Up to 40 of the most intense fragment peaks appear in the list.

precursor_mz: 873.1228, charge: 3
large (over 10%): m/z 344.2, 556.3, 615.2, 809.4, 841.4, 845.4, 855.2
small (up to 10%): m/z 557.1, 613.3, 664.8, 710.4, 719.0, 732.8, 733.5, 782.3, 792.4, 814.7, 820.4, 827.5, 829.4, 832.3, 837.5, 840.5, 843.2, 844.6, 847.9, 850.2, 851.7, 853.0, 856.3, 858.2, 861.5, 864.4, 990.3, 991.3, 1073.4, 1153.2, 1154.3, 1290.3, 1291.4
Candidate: [TMT6plex]-SRDALTQINVHYGGVQNLC[Carbamidomethyl]SR, very likely
Elemental formula: C107[13C]4H182N35[15N]O35S; Calculated monoisotopic mass: 2616.3394 Da; Bond coverage: 4 of 20; Species: Homo sapiens
Peak labels: b9++ at 615.2; b10++ at 664.8; b12++ at 814.7; b13++ at 843.2; a6 at 845.4; y9 at 990.3; y9 iso1 at 991.3

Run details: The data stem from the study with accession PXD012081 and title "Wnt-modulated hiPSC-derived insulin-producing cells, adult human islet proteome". The sample was prepared from Homo sapiens. The sample: run type: fraction series; material: hiPSC-derived pancreatic endocrine cells and adult pancreatic islets (mixed in TMT pool); extract: basic pH reversed-phase peptide fraction. Protein cleavage by trypsin. Note that the data were acquired on Orbitrap Fusion with CID fragmentation. Fragment masses are of low resolution, good to about 0.5 m/z.